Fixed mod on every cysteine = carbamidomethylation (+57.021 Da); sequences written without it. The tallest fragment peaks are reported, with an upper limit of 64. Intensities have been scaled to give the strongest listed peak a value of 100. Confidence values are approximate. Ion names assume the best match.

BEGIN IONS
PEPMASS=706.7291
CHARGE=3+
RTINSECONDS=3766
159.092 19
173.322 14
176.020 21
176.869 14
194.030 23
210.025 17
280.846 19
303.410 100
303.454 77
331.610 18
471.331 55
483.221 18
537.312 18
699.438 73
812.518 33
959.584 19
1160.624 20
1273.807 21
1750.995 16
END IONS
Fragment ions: y4 at 471.331 | y9^2+ at 537.312 | y6 at 699.438 | y7 at 812.518 | y8 at 959.584
Proposed peptides:
#1 FKHLGLDFSNFIVEPVKK - 0.90
Modified residues: none
Chemical formula: C102H156N24O25
Calculated monoisotopic mass: 2117.1673 Da
Share of listed intensity explained: 33%
Bonds covered: 5 of 17
Species: Drosophila virilis
Residues whose order the peaks leave open: F1-S9, V13-E14, P15-K18

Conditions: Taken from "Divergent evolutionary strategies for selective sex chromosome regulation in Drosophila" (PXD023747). The sample was prepared from Drosophila virilis. Sample details: treatment: FLAG pull-down of MSL2vir-FLAG; extract: anti-FLAG affinity purification, on-bead tryptic digest. Digestion: trypsin. Recorded with HCD fragmentation (instrument: Q Exactive HF).